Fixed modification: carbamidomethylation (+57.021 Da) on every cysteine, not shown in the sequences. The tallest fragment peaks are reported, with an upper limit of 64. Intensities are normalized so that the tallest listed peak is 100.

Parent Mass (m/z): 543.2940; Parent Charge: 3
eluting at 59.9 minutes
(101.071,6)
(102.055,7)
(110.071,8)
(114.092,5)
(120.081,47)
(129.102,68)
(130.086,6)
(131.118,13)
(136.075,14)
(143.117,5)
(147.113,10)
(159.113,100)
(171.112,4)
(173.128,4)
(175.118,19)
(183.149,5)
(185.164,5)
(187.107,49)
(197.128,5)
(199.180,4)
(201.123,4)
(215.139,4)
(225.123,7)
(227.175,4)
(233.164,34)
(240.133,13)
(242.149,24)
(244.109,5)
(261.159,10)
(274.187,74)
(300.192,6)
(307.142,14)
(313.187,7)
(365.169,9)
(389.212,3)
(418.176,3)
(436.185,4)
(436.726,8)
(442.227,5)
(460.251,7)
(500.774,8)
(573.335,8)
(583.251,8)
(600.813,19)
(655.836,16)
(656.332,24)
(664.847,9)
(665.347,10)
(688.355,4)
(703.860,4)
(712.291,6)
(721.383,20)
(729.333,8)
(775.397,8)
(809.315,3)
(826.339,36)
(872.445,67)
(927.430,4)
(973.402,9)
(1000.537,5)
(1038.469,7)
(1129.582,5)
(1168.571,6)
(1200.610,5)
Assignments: 175.118 y1 +R; 274.187 y2 +V; 389.212 y3 +D; 460.251 y4 +A; 573.335 y5 +L; 688.355 y6 +D; 775.397 y7 +S; 872.445 y8 +P; 436.726 y8++; 1000.537 y9 +K; 500.774 y9++; 1129.582 y10 +E; 1200.610 y11 +A; 600.813 y11++; 664.847 y12++ +Q; 721.383 y13++ +L; 187.107 b2 +SV; 300.192 b3 +L; 655.836 y12-H2O++; 656.332 y12-NH3++; 159.113 a2; 242.149 internal LQ; 313.187 internal LQA; 442.227 internal LQAE; 101.071 immonium Q; 102.055 immonium E; 665.347 y12++ iso1
Putative peptide: SVLQAEKPSDLADVR
Estimated probability: 99%
Explained intensity: 56%; Backbone bonds with an ion: 13 of 14; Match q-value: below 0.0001; Protein match: Protein transport protein SEC23 (AXG93_3719s1380, A0A176VM71); Organism: Marchantia polymorpha; Precursor neutral mass: 1626.860 Da; Residues the ladder does not order: S1-V2
Likely also present: LFNEFECK (2+), giving 147.113 y1; 261.159 b2; 307.142 y2; 436.185 y3; 583.251 y4; 712.291 y5; 826.339 y6; 973.402 y7

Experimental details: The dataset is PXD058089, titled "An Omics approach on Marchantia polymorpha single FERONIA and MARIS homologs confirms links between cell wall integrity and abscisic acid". The biological material was derived from Marchantia polymorpha. The sample: run type: fraction series; material: thallus with rhizoids; pooled conditions: Tak-1, Tak-2, Mpfer-1, Mpmri-1; extract: strong cation exchange fractionation; fraction: SCX fraction 8. Protease used: trypsin. Fragmentation was carried out by HCD, with Q Exactive Plus as the instrument.